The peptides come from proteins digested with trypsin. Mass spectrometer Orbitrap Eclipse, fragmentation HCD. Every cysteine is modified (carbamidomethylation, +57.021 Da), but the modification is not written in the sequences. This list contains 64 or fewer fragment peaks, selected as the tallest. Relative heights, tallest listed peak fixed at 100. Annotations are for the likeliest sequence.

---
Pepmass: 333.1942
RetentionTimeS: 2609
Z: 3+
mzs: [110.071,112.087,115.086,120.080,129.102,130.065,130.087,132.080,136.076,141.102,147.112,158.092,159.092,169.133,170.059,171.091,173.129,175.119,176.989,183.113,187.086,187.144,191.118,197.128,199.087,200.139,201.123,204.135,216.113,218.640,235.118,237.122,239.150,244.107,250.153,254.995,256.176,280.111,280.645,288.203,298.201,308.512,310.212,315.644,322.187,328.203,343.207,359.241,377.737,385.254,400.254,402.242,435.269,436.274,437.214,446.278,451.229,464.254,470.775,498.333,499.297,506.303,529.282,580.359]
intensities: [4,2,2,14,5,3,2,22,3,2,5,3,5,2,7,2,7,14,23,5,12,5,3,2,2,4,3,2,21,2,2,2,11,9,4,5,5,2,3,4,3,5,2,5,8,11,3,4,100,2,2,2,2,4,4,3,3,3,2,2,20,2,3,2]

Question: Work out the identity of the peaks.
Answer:
112.087,R-NH3 immonium
158.092,y1-NH3
159.092,W immonium
175.119,y1
216.113,a2
244.107,b2
250.153,y5²⁺
256.176,VR internal
328.203,y6²⁺
377.737,y7²⁺
402.242,y4
470.775,y8²⁺
499.297,y5

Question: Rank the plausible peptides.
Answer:
1) GWVRPGLGR [98%]

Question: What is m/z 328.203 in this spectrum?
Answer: m/z 328.203 represents y6²⁺, namely the last 6 residues (RPGLGR), charge 2+.

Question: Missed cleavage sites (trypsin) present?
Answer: No, none.

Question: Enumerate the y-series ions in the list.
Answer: y1, y4, y5, y6, y7 and y8.

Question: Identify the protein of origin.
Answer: Glutathione S-transferase 3, mitochondrial (Mgst3, G3HPP3), residues 138 to 146.